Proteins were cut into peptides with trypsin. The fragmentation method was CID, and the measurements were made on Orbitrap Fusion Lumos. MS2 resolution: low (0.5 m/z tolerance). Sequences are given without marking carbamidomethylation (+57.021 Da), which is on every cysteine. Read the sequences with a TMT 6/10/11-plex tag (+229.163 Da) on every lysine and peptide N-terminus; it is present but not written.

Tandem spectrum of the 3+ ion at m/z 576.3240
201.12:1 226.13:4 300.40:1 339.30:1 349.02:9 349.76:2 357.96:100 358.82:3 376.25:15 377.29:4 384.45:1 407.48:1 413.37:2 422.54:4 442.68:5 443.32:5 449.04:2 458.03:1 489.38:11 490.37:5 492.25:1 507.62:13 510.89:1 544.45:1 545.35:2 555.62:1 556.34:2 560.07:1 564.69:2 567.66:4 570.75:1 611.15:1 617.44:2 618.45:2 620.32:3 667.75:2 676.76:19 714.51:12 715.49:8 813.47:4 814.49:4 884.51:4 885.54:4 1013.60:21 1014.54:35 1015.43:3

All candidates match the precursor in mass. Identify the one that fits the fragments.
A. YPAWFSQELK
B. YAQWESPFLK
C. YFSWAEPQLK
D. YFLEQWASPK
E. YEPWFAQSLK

C, YFSWAEPQLK. Matched ions (b and y): 5 for A, 3 for B, 11 for C, 3 for D and 3 for E.

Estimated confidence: 0.99
Fragment annotation: 357.96: y4^2 | 376.25: y1 | 377.29: y1+i | 413.37: y5-H2O^2 | 422.54: y5^2 | 442.68: b5^2 | 489.38: y2 | 490.37: y2+i | 507.62: b6^2 | 617.44: y3 | 676.76: b9^2 | 714.51: y4 | 813.47: b4 | 884.51: b5 | 1013.60: b6